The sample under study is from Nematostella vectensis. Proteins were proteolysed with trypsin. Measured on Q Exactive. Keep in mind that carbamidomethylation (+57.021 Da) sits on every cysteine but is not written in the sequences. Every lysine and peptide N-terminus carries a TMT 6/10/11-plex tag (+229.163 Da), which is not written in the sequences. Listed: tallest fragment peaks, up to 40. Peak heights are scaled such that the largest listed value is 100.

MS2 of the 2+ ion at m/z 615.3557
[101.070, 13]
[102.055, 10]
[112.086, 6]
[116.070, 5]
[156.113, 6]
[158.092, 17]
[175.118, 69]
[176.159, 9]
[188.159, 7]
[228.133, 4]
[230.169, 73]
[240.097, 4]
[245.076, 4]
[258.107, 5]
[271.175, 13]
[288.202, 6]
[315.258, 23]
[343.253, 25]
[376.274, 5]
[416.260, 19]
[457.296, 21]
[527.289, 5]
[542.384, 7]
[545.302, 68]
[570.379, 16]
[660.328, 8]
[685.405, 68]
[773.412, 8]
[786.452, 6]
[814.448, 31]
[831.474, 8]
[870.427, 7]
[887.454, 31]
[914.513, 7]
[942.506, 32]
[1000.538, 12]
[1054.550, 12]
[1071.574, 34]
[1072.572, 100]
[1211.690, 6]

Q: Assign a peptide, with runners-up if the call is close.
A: INLDEQIR, very strong

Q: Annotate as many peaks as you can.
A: 101.070 immonium Q, 102.055 immonium E, 112.086 immonium R-NH3, 158.092 y1-NH3, 175.118 y1, 228.133 int NL, 230.169 intact tag, 240.097 int EQ-H2O, 245.076 int DE, 258.107 int EQ, 271.175 y2-NH3, 288.202 y2, 315.258 a1, 343.253 b1, 416.260 y3, 457.296 b2, 527.289 y4-H2O, 542.384 a3, 545.302 y4, 570.379 b3, 660.328 y5, 685.405 b4, 773.412 y6, 786.452 a5, 814.448 b5, 870.427 y7-NH3, 887.454 y7, 914.513 a6, 942.506 b6

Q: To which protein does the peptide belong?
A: Tetraspanin (NEMVEDRAFT_v1g171463, A7SK25), residues 121 to 128.